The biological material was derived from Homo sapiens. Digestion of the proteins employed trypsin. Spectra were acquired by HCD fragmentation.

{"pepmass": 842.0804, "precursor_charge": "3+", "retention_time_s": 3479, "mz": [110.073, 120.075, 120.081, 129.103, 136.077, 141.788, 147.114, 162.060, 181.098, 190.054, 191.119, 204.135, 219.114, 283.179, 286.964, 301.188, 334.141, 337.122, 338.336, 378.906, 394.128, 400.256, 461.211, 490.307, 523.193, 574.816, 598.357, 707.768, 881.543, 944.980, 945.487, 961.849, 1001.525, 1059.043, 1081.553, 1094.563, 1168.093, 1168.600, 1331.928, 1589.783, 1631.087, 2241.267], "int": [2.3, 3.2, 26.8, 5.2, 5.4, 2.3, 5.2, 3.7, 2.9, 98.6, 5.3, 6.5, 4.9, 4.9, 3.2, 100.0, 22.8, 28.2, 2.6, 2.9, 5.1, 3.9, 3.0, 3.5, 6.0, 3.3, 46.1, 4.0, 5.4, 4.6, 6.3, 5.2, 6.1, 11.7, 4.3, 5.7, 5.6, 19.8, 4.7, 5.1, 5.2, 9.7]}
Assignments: 120.08: imm(F), 129.10: y1-H2O, 136.08: imm(Y), 147.11: y1, 162.06: a1, 190.05: b1, 191.12: FA-CO internal, 204.14: y2, 219.11: FA internal, 283.18: y3-H2O, 301.19: y3, 334.14: FAD internal, 337.12: b2, 394.13: DYD internal, 400.26: y4, 523.19: b4, 598.36: y6, 881.54: y9, 944.98: y17^2, 945.49: y17^2 iso1, 1001.53: y18^2, 1059.04: y19^2, 1094.56: y20^2, 1168.09: y21^2
What it could be:
1. [+42.0106]-M[+15.9949]FADLDYDIEEDKLGIPTVPGK, 99%
Modified residues: acetylation on the N-terminus and oxidation on M1
Molecular formula: C113H174N24O39S
Mass error: +4.1 ppm
Explained intensity: 83%
Source protein: PRKCA-binding protein (PICK1, Q9NRD5)
Protein's organism: Homo sapiens
Measured neutral mass: 2523.219 Da
Residues whose order the peaks leave open: D6-K13, L14-I16, P17-T18